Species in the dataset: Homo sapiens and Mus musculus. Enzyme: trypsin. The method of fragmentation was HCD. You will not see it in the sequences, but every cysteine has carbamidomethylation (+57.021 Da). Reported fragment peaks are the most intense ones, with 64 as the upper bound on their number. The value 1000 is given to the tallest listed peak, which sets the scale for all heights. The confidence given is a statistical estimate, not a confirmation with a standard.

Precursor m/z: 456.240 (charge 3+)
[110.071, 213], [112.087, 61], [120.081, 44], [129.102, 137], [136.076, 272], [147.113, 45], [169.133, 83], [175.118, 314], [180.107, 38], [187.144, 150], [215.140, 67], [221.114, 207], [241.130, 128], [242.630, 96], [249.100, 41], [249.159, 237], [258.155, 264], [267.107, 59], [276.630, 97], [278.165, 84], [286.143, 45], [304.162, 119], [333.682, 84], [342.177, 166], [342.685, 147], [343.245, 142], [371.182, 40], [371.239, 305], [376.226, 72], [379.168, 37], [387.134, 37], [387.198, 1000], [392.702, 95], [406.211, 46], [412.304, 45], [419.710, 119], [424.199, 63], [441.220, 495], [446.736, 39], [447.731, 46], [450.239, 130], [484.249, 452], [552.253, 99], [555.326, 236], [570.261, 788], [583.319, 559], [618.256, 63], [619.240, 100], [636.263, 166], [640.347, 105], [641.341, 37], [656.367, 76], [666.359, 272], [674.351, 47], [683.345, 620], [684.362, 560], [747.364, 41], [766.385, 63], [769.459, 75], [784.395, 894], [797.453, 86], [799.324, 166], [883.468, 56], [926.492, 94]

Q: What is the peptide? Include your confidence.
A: RTEPVTLEHER [99%]

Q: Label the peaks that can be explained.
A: 110.071 imm. H, 112.087 imm. R-17, 175.118 y1, 187.144 internal TL-28, 215.140 internal TL, 221.114 y3(2+), 241.130 b2-17, 242.630 b4(2+), 249.100 internal EH-18, 258.155 b2, 267.107 internal EH, 276.630 y4-18(2+), 304.162 y2, 333.682 b6-18(2+), 342.177 y5(2+), 342.685 b6(2+), 387.198 b3, 392.702 y6(2+), 424.199 y3-17, 441.220 y3, 450.239 precursor-18(3+), 484.249 b4, 552.253 y4-18, 555.326 a5, 570.261 y4, 583.319 b5, 666.359 b6-18, 683.345 y5, 684.362 b6, 766.385 y6-18, 769.459 a7, 784.395 y6, 797.453 b7, 883.468 y7, 926.492 b8

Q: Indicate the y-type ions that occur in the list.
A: y1, y2, y3, y4, y5, y6 and y7.